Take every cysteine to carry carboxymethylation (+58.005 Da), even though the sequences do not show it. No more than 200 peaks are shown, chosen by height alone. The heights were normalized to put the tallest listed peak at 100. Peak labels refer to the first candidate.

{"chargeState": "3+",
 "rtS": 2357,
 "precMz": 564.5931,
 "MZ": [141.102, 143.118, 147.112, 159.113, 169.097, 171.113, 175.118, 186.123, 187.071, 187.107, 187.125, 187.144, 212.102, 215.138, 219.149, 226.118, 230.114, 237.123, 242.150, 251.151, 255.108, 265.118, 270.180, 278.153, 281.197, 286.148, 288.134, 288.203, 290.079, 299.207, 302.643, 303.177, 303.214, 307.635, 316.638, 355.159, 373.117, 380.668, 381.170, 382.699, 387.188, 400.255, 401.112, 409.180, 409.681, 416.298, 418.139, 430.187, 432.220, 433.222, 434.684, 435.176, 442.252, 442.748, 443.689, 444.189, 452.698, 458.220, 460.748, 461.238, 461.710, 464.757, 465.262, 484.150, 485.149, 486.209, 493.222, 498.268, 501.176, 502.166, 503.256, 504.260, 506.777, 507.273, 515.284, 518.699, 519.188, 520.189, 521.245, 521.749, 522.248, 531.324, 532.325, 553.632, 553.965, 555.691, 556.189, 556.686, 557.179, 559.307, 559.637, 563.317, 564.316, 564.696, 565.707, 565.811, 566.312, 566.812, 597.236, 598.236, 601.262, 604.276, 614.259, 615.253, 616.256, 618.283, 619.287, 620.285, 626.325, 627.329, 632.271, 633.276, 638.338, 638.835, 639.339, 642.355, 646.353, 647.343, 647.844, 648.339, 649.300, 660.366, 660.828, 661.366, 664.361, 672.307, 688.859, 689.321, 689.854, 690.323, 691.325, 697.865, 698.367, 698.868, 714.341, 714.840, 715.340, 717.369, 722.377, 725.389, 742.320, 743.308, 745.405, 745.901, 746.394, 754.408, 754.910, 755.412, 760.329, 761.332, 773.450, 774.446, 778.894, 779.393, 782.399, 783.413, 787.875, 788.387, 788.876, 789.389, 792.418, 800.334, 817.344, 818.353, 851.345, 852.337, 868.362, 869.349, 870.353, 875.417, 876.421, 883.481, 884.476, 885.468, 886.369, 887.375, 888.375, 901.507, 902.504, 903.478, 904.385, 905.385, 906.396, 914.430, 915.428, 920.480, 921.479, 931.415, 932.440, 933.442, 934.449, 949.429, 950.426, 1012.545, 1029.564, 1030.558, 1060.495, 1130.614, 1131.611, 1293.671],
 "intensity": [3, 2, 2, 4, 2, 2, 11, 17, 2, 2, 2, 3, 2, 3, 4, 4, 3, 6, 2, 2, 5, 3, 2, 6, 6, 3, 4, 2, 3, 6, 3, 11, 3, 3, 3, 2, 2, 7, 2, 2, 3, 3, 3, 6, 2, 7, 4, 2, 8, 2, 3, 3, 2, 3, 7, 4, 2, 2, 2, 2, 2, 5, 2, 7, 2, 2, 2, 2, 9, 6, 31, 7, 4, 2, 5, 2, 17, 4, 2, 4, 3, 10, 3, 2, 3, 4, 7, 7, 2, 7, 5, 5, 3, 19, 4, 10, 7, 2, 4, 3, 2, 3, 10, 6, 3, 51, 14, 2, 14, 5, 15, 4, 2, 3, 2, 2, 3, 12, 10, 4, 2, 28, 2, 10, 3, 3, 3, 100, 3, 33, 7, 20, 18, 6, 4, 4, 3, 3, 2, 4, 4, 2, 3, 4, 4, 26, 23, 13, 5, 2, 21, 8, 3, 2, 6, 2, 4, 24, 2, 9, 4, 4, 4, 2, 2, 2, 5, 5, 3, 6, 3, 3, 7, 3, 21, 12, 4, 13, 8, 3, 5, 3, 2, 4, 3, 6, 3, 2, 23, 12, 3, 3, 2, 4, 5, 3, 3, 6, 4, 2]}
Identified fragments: 143.118 [int VA-CO], 159.113 [int SV-CO], 169.097 [int SV-H2O], 171.113 [int VA], 175.118 [y1], 187.071 [int AD], 187.107 [int SV], 187.144 [int TL-CO], 212.102 [int QT-H2O], 215.138 [int TL], 230.114 [int QT], 242.150 [int LQ], 286.148 [y2-NH3], 290.079 [b2], 303.177 [y2], 401.112 [b3-NH3], 418.139 [b3], 432.220 [y3], 433.222 [y3 13C], 501.176 [b4-H2O], 502.166 [b4-NH3], 503.256 [y4], 504.260 [y4 13C], 519.188 [b4], 520.189 [b4 13C], 521.749 [y10-H2O++], 522.248 [y10-H2O++ 13C], 601.262 [y5-NH3], 604.276 [a5], 614.259 [b5-H2O], 618.283 [y5], 619.287 [y5 13C], 620.285 [y5 13C2], 632.271 [b5], 633.276 [b5 13C], 689.321 [y6], 690.323 [y6 13C], 691.325 [y6 13C2], 742.320 [b6-H2O], 743.308 [b6-NH3], 760.329 [b6], 761.332 [b6 13C], 788.387 [y7], 789.389 [y7 13C], 800.334 [b7-NH3], 817.344 [b7], 818.353 [b7 13C], 875.417 [y8], 876.421 [y8 13C], 886.369 [b8-H2O], 887.375 [b8-H2O 13C], 888.375 [b8-H2O 13C2], 904.385 [b8], 905.385 [b8 13C], 906.396 [b8 13C2], 914.430 [y9-H2O], 915.428 [y9-H2O 13C], 932.440 [y9], 933.442 [y9 13C], 934.449 [y9 13C2], 1060.495 [y10]
Ranking: {"QCQTLQGSVADAEQR": "99%"}
PTMs: only the fixed ones
Chemical formula: C66H110N22O28S
Intensity explained: 44%
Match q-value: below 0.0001
Measured neutral mass: 1690.757 Da
Apparently also in the isolation window: GKLTYTQQLEDLKR [z=3] - 186.123 [b2], 299.207 [b3], 303.214 [y2], 400.255 [b4], 416.298 [y3], 531.324 [y4], 563.317 [b5], 660.366 [y5], 664.361 [b6], 773.450 [y6], 792.418 [b7], 901.507 [y7], 920.480 [b8], 1029.564 [y8], 1130.614 [y9], 1293.671 [y10]

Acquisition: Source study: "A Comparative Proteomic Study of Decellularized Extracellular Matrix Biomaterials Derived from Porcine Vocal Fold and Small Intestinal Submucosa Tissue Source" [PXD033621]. Sampled organism(s): Sus scrofa. Recorded for this sample: material: vocal fold; treatment: native (not decellularized). Proteins were digested with trypsin. Note that the instrument was Orbitrap Fusion.